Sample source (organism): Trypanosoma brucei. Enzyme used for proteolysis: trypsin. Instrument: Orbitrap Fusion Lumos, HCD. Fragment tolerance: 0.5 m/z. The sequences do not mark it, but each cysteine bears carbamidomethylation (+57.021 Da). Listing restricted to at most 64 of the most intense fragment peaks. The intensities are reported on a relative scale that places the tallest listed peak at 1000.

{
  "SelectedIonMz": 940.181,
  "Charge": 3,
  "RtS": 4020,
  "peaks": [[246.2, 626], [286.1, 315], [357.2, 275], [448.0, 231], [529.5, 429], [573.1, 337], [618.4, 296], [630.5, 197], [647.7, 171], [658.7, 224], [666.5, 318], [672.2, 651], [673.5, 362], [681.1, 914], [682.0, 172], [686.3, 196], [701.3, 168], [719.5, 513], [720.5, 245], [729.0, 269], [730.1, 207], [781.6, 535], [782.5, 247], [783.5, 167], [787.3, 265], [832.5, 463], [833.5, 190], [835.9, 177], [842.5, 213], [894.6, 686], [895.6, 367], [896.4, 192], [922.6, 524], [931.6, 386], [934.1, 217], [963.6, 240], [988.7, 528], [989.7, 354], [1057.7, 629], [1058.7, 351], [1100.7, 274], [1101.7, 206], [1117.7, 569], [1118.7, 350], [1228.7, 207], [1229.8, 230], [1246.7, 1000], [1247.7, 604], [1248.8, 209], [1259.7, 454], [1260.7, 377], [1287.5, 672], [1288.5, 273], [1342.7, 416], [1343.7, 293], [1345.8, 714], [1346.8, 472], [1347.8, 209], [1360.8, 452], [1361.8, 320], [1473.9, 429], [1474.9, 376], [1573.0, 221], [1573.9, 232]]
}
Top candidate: SLRPLVDLYSDTLVEEGVLTKEDVK - 99%
Calculated mass: 2817.5012 Da; Backbone bonds with an ion: 17 of 24; Protein: 2-oxoglutarate dehydrogenase subunit, putative (Tb11.47.0004, Q387A7); Order not fixed by the main ion series: S1-R3, P4-V6, K21-D23, V24-K25
Peaks accounted for:
mz,ion
246.2,y2 +VK
618.4,y5 +KED
719.5,y6 +T
832.5,y7 +L
931.6,y8 +V
988.7,y9 +G
1117.7,y10 +E
1246.7,y11 +E
1345.8,y12 +V
357.2,b3 +SLR
666.5,b6 +PLV
781.6,b7 +D
894.6,b8 +L
448.0,b8^2
1057.7,b9 +Y
529.5,b9^2
573.1,b10^2 +S
1259.7,b11 +D
630.5,b11^2
1360.8,b12 +T
681.1,b12^2
1473.9,b13 +L
1573.0,b14 +V
787.3,b14^2
1287.5,b23^2
1100.7,y10-17
1228.7,y11-18
842.5,b15-18^2
1229.8,b22^2 or y11-17
720.5,y6 13C
782.5,b7 13C
833.5,y7 13C
895.6,b8 13C
989.7,y9 13C
1058.7,b9 13C
1101.7,y10-17 13C
1118.7,y10 13C
1247.7,y11 13C
1260.7,b11 13C
1346.8,y12 13C
1361.8,b12 13C
1474.9,b13 13C
1573.9,b14 13C